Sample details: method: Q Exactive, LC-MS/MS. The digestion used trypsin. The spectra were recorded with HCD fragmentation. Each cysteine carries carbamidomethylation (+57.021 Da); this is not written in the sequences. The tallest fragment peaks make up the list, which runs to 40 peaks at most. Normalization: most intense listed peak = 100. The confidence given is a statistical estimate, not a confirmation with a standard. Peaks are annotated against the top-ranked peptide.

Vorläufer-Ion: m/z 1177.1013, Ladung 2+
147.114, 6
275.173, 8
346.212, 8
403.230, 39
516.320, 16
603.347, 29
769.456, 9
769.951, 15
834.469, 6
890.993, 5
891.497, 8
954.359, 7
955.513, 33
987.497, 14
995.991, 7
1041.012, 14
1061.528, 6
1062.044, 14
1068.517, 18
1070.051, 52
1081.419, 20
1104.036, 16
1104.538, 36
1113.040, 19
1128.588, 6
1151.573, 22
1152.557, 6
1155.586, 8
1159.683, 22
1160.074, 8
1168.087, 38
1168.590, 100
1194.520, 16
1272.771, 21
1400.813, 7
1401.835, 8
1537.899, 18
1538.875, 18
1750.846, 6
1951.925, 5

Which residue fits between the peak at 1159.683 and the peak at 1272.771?
It works out to 113.088, which fits leucine or isoleucine (L/I) (residue mass 113.084).

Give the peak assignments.
y1 +K = 147.114; y3 +GA = 275.173; y4 +A = 346.212; y5 +G = 403.230; y6 +L = 516.320; y7 +S = 603.347; y12 = 1159.683; y13 +L = 1272.771; y14 +Q = 1400.813; y15 +H = 1537.899; y15^2 = 769.456; y17^2 +NE = 890.993; y18^2 +E = 955.513; y20^2 +ND = 1070.051; b9 = 1081.419; b10 +L = 1194.520; b15 = 1750.846; b20^2 = 1068.517; b21^2 +A = 1104.036; y20-NH3^2 = 1061.528; b18-NH3^2 = 995.991; precursor-H2O^2 = 1168.087; precursor-NH3^2 = 1168.590; y15^2 M+1 = 769.951; y17^2 M+1 = 891.497; b21^2 M+1 = 1104.538

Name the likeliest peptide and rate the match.
VDNDENEHQLSLRTVSLGAGAK
Confidence: high